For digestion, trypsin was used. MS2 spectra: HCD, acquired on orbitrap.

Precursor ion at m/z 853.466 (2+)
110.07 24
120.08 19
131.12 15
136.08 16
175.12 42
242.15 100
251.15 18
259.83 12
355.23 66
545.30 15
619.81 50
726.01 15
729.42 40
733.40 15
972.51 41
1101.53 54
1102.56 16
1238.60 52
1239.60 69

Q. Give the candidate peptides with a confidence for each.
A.
- LQLLHEQDALGALER (99%)

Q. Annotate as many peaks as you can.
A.
ion	m/z
b2	242.15
y11 M+1	1239.60
b3	355.23
y11	1238.60
y11^2	619.81
y1	175.12
y9	972.51
y7	729.42
imm. H	110.07
internal-LH	251.15
y5	545.30